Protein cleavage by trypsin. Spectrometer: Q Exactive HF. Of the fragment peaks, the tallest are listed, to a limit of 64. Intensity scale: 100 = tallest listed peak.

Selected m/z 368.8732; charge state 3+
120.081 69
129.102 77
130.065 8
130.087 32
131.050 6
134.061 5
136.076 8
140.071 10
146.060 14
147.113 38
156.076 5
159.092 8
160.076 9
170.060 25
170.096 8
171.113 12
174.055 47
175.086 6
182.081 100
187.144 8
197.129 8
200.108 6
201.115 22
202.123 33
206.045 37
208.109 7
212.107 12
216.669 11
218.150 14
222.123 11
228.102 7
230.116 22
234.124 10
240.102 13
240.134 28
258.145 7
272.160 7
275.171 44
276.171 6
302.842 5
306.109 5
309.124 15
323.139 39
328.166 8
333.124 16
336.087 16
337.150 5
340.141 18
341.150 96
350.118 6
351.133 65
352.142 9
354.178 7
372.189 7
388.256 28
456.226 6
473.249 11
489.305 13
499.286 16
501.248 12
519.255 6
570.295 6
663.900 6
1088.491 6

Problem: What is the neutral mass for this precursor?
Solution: 1103.598 Da, found by subtracting 1.00728 from the m/z and multiplying the difference by 3.

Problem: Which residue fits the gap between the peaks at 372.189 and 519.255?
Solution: The two peaks differ by 147.066; this matches phenylalanine (F), residue mass 147.068.

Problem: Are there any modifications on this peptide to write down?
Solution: No, none.

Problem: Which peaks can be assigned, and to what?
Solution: y(1) +K = 147.113; y(2) +A = 218.150; y(3) +G = 275.171; y(4) +L = 388.256; y(5) +T = 489.305; b(2) +EK = 258.145; b(3) +N = 372.189; b(4) +F = 519.255; y(1)-H2O = 129.102; y(1)-NH3 = 130.087; b(2)-H2O = 240.134; b(3)-H2O = 354.178; b(4)-H2O = 501.248; int(TLG) = 272.160; immonium F = 120.081

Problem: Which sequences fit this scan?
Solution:
1) EKNFPTLGAK (confidence 99%)